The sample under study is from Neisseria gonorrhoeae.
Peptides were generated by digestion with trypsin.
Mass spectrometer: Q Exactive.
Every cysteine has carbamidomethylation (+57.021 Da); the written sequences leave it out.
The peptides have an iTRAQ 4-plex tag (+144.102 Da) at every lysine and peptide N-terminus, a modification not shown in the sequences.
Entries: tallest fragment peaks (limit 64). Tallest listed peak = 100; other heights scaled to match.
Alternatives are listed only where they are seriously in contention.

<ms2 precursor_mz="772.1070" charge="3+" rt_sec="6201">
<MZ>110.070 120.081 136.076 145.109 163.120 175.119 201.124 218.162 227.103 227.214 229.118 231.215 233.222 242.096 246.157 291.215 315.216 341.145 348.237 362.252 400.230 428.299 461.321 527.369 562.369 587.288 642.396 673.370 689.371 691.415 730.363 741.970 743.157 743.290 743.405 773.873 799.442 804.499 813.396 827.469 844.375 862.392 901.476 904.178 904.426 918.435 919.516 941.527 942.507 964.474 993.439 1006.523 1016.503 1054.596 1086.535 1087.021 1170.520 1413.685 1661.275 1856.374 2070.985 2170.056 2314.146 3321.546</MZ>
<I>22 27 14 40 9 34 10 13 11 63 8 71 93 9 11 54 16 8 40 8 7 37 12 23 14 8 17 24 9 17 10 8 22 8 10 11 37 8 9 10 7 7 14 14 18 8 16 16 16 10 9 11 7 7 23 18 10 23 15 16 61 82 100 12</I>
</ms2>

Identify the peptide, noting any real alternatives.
{"VAIVDGQNLLDLDIETLGK": "secure, 99%"}

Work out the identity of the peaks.
145.11 is intact tag; 291.22 is y1; 315.22 is b2; 348.24 is y2; 428.30 is b3; 461.32 is y3; 527.37 is b4; 562.37 is y4; 642.40 is b5; 691.42 is y5; 799.44 is y13-H2O^2; 804.50 is y6; 827.47 is b7; 919.52 is y7; 941.53 is b8; 1054.60 is b9

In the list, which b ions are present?
b2, b3, b4, b5, b7, b8 and b9.

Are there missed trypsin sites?
Zero.

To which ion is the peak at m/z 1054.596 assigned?
m/z 1054.596 is labelled b9, which refers to the first 9 residues (VAIVDGQNL), charge 1+.